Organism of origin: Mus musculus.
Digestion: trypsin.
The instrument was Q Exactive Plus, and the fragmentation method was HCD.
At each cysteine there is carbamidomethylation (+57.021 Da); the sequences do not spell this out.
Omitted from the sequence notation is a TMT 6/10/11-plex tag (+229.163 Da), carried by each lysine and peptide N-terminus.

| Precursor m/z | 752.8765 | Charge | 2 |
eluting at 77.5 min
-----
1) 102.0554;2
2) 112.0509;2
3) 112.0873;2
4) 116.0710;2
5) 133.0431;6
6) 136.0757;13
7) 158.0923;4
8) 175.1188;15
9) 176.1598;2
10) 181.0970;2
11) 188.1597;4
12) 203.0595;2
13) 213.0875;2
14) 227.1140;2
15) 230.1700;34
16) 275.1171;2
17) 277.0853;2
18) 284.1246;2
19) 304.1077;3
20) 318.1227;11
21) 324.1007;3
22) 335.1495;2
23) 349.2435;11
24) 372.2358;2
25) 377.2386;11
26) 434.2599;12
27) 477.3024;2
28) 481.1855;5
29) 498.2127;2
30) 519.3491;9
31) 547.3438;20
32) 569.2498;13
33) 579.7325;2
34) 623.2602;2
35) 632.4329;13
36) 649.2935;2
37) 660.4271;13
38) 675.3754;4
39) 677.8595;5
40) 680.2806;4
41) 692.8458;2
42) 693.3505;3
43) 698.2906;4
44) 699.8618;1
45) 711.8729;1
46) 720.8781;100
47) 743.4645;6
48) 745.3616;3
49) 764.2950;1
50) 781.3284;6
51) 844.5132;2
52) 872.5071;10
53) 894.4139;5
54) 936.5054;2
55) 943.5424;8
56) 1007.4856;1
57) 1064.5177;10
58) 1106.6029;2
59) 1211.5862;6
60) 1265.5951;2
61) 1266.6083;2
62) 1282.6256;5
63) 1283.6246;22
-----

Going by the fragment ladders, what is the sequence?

The neutral mass of the precursor (m/z 752.8765, 2+) is 1503.738 Da.

y series, C-terminal end first, starting from the mass of water plus a proton (19.018):
y1 175.1188: +156.1010 = R
y2 335.1495: +160.0307 = C(+57.02)
y3 498.2127: +163.0632 = Y
y4 569.2498: +71.0371 = A
y5 698.2906: +129.0408 = E
Gap between the last y ion and the whole peptide (MH+): 806.46 = an unresolved gap

b series, read from the N-terminus, beginning at a proton (1.007):
b1 377.2386: +376.2313 = F with the terminal +229.16
b2 434.2599: +57.0213 = G
b3 547.3438: +113.0839 = L/I
b4 660.4271: +113.0833 = L/I
b6 936.5054: +276.0783 = maybe E + M(+15.99); order not shown

Given the precursor mass, the b ion at 660.4271 and the y ion at 698.2906 break bonds that are 147.04 apart: M(+15.99)

The peptide matched here is FGLIM[+15.9949]EAYCR; its mass is calculated as 1503.742 Da. Note that the steps do not separate L from I.

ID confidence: secure
Fragment assignments: 175.1188: y1+ +R, 335.1495: y2+ +C, 498.2127: y3+ +Y, 569.2498: y4+ +A, 698.2906: y5+ +E, 377.2386: b1+ +F, 434.2599: b2+ +G, 547.3438: b3+ +L, 660.4271: b4+ +I, 936.5054: b6+ +M[+15.9949]E, 158.0923: y1-NH3+, 318.1227: y2-NH3+, 481.1855: y3-NH3+, 680.2806: y5-H2O+, 781.3284: y6-CH4SO+, 894.4139: y7-CH4SO+, 1064.5177: y9-CH4SO+, 743.4645: b5-CH4SO+, 872.5071: b6-CH4SO+, 943.5424: b7-CH4SO+, 1106.6029: b8-CH4SO+, 349.2435: a1+, 519.3491: a3+, 632.4329: a4+, 720.8781: prec-CH4SO++, 102.0554: E immonium, 112.0873: R-NH3 immonium, 133.0431: C(cam) immonium, 136.0757: Y immonium, 230.1700: cleaved tag